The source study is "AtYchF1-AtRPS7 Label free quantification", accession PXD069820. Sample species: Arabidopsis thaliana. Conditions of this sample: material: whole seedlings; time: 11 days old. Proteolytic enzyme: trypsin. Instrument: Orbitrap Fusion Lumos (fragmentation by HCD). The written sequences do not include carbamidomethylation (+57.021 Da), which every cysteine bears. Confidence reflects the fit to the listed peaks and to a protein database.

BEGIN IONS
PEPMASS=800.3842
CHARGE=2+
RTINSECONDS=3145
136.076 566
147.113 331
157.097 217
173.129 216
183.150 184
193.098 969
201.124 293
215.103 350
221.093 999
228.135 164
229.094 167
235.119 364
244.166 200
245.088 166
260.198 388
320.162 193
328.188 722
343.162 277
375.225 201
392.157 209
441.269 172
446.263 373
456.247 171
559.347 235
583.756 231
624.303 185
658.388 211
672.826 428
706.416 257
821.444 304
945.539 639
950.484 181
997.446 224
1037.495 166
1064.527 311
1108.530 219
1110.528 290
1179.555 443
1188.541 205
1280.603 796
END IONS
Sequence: GYVTDNEDFLADLK
ID confidence: secure, 99%
Formula: C71H106N16O26
Calculated monoisotopic mass: 1598.7464 Da
Mass error: +4.6 ppm
Intensity explained: 53%
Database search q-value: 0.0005
Measured neutral mass: 1598.754 Da
Fragment assignments: 136.076 -> immonium Y, 147.113 -> y1, 173.129 -> internal-VT-28, 193.098 -> a2, 201.124 -> internal-VT, 221.093 -> b2, 260.198 -> y2, 320.162 -> b3, 375.225 -> y3, 446.263 -> y4, 559.347 -> y5, 706.416 -> y6, 821.444 -> y7, 950.484 -> y8, 1064.527 -> y9, 1179.555 -> y10, 1280.603 -> y11